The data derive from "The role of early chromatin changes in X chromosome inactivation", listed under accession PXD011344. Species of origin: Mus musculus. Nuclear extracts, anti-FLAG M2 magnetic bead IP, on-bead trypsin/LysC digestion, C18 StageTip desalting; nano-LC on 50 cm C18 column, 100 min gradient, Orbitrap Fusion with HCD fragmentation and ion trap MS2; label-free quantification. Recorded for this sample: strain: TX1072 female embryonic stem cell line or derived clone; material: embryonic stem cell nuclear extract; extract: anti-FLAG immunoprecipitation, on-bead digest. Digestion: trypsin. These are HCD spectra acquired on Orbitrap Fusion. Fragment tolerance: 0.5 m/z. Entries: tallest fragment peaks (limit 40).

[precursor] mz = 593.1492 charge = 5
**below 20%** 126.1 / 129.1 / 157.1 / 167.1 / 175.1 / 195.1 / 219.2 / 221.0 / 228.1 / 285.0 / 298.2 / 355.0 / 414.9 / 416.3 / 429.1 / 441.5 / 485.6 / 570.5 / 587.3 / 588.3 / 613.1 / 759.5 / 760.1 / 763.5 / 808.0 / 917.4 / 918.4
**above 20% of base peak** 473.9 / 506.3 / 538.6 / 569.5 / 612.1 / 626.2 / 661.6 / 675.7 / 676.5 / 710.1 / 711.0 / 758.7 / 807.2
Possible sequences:
- RFPADLRLPALVPPPPPALRELELQR (prob. 0.99)
Modifications: none
Molecular formula: C137H225N39O34
Precursor error: +0.7 ppm
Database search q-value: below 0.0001
Protein match: Unconventional myosin-XVIIIa (Myo18a, Q9JMH9)
Neutral mass: 2960.710 Da
Order not shown by the fragments: R1-D5, L6-L8, P9-A10, P16-E23, L24-Q25
Fragment ions: a1 at 129.1, y1-H2O at 157.1, y1 at 175.1, y3 at 416.3, b8^2+ at 485.6, y13^3+ at 506.3, y14^3+ at 538.6, b10^2+ at 569.5, b5 at 587.3, b5 M+1 at 588.3, b11^2+ at 626.2, y11^2+ at 661.6, b12^2+ at 675.7, y12^2+ at 710.1, y13^2+ at 758.7, b14-H2O^2+ at 763.5, y14^2+ at 807.2